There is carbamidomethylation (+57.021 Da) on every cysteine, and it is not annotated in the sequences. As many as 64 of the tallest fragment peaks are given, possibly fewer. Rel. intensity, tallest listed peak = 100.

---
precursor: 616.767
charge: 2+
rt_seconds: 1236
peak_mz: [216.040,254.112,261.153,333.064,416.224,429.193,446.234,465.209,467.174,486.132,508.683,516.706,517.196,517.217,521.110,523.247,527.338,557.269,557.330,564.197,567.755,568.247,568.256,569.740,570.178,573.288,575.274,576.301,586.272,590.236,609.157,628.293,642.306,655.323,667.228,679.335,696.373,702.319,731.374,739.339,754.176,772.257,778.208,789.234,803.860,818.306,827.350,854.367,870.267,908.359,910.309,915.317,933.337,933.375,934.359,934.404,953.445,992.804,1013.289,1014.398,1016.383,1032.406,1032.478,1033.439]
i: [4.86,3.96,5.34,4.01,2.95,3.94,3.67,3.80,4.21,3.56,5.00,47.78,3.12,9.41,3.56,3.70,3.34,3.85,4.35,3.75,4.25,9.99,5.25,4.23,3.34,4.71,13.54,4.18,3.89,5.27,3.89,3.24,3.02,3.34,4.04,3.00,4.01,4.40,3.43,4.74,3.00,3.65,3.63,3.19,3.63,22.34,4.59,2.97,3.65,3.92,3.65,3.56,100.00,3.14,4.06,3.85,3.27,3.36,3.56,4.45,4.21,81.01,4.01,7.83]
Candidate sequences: {"SLVDY(ph)ENANK": 0.99}
Formula: C49H78N13O22P
Calculated monoisotopic mass: 1231.5122 Da
Bond coverage: 6 of 9
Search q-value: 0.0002
Protein match: Sorting nexin-6 (SNX6, Q9UNH7)
Position in protein: 316-325
Organism: Homo sapiens
Neutral mass: 1231.519 Da
Labelled peaks:
261.153 → y2
446.234 → y4
575.274 → y5
818.306 → y6
933.337 → y7
467.174 → y7 2+
1032.406 → y8
516.706 → y8 2+
557.269 → y5-H2O
915.317 → y7-H2O
1014.398 → y8-H2O
216.040 → immonium Y(ph)

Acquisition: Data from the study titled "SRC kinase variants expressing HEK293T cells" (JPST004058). The sample analysed here came from Homo sapiens. Sample conditions: strain: HEK293T; material: cell lysate; extract: TiO2 phosphopeptide enrichment. The proteins underwent trypsin digestion.